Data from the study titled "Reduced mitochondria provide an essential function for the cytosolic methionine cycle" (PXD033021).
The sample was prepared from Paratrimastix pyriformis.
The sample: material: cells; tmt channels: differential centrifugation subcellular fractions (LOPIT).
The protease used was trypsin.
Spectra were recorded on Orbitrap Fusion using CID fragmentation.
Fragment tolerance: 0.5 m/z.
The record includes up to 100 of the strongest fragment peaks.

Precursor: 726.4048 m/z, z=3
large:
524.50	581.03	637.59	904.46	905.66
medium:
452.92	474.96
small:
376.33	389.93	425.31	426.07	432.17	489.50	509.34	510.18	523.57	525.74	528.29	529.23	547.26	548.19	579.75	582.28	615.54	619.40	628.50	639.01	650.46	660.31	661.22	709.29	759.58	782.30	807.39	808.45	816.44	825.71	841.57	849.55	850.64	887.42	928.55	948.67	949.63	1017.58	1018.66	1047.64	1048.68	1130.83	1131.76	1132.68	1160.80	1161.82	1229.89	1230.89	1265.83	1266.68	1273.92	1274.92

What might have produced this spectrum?
[TMT6plex]-YAWQAVVLLPFIDEQR (99%)

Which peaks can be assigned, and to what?
452.92: y7²⁺
474.96: b6²⁺
524.50: b7²⁺
547.26: y4
581.03: b8²⁺
615.54: y10²⁺
637.59: b9²⁺
660.31: y5
849.55: b5
850.64: b5 13C
887.42: y7-NH3
904.46: y7
948.67: b6
949.63: b6 13C
1017.58: y8
1047.64: b7
1048.68: b7 13C
1130.83: y9
1273.92: b9

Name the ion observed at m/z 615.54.
m/z 615.54 represents y10²⁺, namely the last 10 residues (VLLPFIDEQR), charge 2+.

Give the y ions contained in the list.
y4, y5, y7, y8, y9 and y10.

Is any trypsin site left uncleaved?
No.